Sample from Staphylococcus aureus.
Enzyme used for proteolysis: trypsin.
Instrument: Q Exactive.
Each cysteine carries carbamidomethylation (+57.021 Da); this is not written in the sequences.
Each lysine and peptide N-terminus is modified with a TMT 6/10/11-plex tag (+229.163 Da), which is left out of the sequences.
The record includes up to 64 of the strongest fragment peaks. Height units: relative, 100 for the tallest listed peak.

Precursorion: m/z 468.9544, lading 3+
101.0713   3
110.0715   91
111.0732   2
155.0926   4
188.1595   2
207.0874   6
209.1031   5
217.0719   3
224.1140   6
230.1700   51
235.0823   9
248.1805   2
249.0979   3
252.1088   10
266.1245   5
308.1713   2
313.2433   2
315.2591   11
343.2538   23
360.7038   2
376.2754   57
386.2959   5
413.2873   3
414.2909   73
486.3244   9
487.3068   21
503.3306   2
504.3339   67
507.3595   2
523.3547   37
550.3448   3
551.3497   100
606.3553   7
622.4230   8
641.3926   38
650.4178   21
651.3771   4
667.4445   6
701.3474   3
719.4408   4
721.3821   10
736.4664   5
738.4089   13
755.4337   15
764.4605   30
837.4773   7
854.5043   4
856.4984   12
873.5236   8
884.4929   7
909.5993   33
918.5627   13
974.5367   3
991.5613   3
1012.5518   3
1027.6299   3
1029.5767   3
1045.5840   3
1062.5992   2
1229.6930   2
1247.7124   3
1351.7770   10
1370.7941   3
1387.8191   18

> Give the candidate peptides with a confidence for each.
#1 IAHVNHQK, probability 0.99

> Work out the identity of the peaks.
* 101.0713 = immonium Q
* 110.0715 = immonium H
* 111.0732 = immonium H 13C
* 209.1031 = int(AH)
* 224.1140 = int(NH-CO)
* 230.1700 = intact tag
* 252.1088 = int(NH)
* 266.1245 = int(HQ)
* 308.1713 = int(AHV)
* 315.2591 = a1
* 343.2538 = b1
* 376.2754 = y1
* 386.2959 = a2
* 414.2909 = b2
* 486.3244 = y2-H2O
* 487.3068 = y2-NH3
* 504.3339 = y2
* 523.3547 = a3
* 551.3497 = b3
* 622.4230 = a4
* 641.3926 = y3
* 650.4178 = b4
* 736.4664 = a5
* 738.4089 = y4-NH3
* 755.4337 = y4
* 764.4605 = b5
* 837.4773 = y5-NH3
* 854.5043 = y5
* 884.4929 = b6-NH3
* 974.5367 = y6-NH3
* 991.5613 = y6
* 1012.5518 = b7-NH3
* 1029.5767 = b7
* 1062.5992 = y7

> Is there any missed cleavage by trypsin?
No.

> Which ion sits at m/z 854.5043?
Identity of m/z 854.5043: y5 - the last 5 residues (VNHQK), charge 1+.

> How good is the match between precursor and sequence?
The m/z calculates to 468.9540, so the error is +0.8 ppm.